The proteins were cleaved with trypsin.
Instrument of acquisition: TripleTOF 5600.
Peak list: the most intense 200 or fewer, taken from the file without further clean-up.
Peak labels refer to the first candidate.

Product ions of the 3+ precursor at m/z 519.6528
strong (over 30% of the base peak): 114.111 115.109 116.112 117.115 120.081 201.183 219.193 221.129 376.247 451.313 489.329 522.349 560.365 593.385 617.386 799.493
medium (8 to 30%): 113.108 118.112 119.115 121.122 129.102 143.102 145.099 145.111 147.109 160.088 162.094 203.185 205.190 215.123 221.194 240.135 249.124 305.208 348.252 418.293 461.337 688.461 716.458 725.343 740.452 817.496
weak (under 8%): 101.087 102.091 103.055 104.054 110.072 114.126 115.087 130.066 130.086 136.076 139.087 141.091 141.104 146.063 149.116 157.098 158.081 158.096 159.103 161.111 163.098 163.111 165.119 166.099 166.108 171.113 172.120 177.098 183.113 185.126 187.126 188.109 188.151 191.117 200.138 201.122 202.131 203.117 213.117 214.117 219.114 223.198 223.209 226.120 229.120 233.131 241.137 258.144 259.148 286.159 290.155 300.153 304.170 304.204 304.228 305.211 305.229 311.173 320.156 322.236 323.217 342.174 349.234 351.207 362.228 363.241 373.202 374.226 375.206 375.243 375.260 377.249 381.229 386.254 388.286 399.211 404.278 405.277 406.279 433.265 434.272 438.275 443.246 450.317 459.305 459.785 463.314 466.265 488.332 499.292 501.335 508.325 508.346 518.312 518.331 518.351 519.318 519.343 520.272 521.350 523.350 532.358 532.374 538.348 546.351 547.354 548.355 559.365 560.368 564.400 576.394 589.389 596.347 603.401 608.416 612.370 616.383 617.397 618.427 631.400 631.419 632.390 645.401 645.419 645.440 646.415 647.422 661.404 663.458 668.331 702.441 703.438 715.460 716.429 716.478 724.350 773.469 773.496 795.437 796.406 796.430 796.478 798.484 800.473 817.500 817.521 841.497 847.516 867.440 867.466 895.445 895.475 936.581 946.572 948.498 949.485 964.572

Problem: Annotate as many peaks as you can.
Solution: 451.313 = y1, 522.349 = y2, 593.385 = y3, 740.452 = y4, 841.497 = y5, 499.292 = y7^2, 376.247 = b1, 489.329 = b2, 560.368 = b3, 617.386 = b4, 716.458 = b5, 817.500 = b6, 964.572 = b7, 799.493 = b6-18, 348.252 = a1, 461.337 = a2, 532.374 = a3, 589.389 = a4, 688.461 = a5, 258.144 = int. GVT, 320.156 = int. TFA, 305.208 = cleaved tag, 113.108 = reporter ion, 114.111 = reporter ion, 115.109 = reporter ion, 116.112 = reporter ion, 117.115 = reporter ion, 118.112 = reporter ion, 119.115 = reporter ion, 121.122 = reporter ion, 377.249 = b1 isotope, 523.350 = y2 isotope

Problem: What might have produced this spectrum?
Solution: [iTRAQ8plex]-ALAGVTFAAK[iTRAQ8plex]
ID confidence: 0.99

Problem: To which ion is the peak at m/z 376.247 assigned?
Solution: For m/z 376.247, the assignment is b1: the first residue (A), charge 1+.